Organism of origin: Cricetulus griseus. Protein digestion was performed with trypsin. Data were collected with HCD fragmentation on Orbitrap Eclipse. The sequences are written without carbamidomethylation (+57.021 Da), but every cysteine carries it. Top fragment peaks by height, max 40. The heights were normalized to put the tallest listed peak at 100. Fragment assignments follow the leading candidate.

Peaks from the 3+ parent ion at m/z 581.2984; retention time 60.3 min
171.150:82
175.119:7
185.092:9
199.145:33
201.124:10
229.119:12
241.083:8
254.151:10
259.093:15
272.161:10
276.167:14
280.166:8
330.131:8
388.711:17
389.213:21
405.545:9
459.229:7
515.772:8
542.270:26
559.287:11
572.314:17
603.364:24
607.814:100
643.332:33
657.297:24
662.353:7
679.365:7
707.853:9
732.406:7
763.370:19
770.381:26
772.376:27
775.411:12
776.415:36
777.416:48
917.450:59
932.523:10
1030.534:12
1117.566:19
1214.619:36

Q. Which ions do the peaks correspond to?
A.
y1	175.119
y2	276.167
y4	542.270
y5	657.297
y6	770.381
y7	917.450
y7 2+	459.229
y8	1030.534
y8 2+	515.772
y9	1117.566
y9 2+	559.287
y10	1214.619
y10 2+	607.814
y11 2+	643.332
y12 2+	707.853
y13 2+	772.376
b2	199.145
y13-H2O 2+	763.370
a2	171.150
internal PS	185.092
internal SI	201.124
internal VE	229.119
internal EE-H2O	241.083
internal EE	259.093
internal EEA	330.131

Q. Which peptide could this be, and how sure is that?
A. VVEEAPSIFLDHETR - 99%

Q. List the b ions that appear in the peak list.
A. b2.

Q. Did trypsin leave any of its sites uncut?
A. It has none.

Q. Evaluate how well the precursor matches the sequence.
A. Computed m/z 581.2967, giving +2.9 ppm error.

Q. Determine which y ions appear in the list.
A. y1, y2, y4, y5, y6, y7, y8, y9, y10, y11, y12 and y13.